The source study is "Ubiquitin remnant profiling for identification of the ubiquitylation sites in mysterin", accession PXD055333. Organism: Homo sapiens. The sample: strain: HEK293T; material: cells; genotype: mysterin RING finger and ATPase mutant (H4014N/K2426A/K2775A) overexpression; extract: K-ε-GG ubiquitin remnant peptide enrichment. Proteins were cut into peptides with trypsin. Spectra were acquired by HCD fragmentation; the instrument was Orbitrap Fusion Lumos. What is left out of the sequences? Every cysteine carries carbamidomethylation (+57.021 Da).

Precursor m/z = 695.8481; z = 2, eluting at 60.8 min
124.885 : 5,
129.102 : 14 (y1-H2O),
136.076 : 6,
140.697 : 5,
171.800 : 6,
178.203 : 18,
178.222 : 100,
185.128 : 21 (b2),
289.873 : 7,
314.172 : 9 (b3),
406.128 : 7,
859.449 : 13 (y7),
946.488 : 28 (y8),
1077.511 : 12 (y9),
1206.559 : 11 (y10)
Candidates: {"LAEMSLEQDNIK": "highly likely, 90%"}
PTMs: none
Calculated monoisotopic mass: 1389.6810 Da
Precursor mass error: +0.5 ppm
Share of listed intensity explained: 41%
Cleavages seen: 4 of 11
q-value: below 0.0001
Protein: General transcription factor 3C polypeptide 3 (GTF3C3, Q9Y5Q9)
Location: 223-234
Organism: Homo sapiens